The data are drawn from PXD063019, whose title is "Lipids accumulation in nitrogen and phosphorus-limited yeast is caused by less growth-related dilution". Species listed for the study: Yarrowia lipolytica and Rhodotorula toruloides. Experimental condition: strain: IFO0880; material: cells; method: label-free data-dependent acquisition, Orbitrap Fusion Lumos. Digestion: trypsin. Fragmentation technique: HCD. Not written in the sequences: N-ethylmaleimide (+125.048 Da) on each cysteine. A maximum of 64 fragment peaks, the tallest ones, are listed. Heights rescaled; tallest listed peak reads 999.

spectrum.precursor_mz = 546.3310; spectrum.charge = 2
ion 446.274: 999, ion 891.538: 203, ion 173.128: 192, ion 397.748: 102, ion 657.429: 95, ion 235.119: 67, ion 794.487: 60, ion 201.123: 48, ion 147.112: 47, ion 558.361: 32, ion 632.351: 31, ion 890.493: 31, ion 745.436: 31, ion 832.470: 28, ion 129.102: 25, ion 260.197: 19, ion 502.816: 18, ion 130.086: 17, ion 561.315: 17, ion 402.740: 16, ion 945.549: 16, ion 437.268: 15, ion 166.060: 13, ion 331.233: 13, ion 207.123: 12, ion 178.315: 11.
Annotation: 147.112 -> y1; 260.197 -> y2; 331.233 -> y3; 558.361 -> y5; 657.429 -> y6; 794.487 -> y7; 397.748 -> y7^2; 891.538 -> y8; 446.274 -> y8^2; 502.816 -> y9^2; 201.123 -> b2; 832.470 -> b8; 945.549 -> b9; 129.102 -> y1-H2O; 130.086 -> y1-NH3; 173.128 -> a2; 207.123 -> internal PH-CO; 235.119 -> internal PH; 561.315 -> internal PHVQV; 632.351 -> internal PHVQVA
Sequence: SLPHVQVALK
ID confidence: 0.99
Chemical formula: C50H86N14O13
Share of listed intensity explained: 95%
Precursor neutral mass: 1090.647 Da
Stretches of unproven order: Q6-V7